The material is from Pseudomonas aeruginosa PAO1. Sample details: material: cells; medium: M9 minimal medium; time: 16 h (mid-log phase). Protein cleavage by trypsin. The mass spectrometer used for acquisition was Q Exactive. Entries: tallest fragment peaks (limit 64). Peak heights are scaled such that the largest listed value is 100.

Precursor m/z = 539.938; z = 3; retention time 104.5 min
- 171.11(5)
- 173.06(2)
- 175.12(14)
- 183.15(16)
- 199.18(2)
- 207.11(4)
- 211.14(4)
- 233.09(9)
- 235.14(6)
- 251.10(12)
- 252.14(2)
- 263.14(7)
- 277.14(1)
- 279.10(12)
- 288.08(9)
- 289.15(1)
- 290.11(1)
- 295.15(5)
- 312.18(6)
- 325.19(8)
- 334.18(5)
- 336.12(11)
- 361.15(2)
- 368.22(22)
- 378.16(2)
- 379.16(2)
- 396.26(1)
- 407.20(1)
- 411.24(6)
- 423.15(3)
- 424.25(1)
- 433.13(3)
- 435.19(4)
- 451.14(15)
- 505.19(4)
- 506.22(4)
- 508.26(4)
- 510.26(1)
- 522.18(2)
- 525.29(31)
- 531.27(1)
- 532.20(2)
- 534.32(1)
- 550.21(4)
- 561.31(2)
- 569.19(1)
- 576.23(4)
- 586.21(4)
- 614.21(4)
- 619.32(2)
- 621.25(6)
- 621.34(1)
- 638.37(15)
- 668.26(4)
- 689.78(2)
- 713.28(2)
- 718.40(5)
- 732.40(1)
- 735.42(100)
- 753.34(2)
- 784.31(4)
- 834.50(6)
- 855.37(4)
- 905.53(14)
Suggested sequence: YDGDYVAVPINVHR - very high
Modifications: none
Monoisotopic mass: 1616.7947 Da
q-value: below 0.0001
Species: Pseudomonas aeruginosa
Residues the ladder does not order: Y1-D2
Peaks accounted for: 175.12 is y1 +R, 312.18 is y2 +H, 411.24 is y3 +V, 525.29 is y4 +N, 638.37 is y5 +I, 735.42 is y6 +P, 368.22 is y6++, 834.50 is y7 +V, 905.53 is y8 +A, 279.10 is b2 +YD, 336.12 is b3 +G, 451.14 is b4 +D, 614.21 is b5 +Y, 713.28 is b6 +V, 784.31 is b7 +A, 295.15 is y2-NH3, 508.26 is y4-NH3, 621.34 is y5-NH3, 718.40 is y6-NH3, 433.13 is b4-H2O, 251.10 is a2, 423.15 is a4, 586.21 is a5, 171.11 is int(VA), 173.06 is int(DG), 183.15 is int(PI-CO), 211.14 is int(PI), 235.14 is int(YV-CO), 263.14 is int(YV), 288.08 is int(DGD), 325.19 is int(PIN), 334.18 is int(YVA), 378.16 is int(DYV), 424.25 is int(VPIN), 435.19 is int(GDYV), 561.31 is int(PINVH)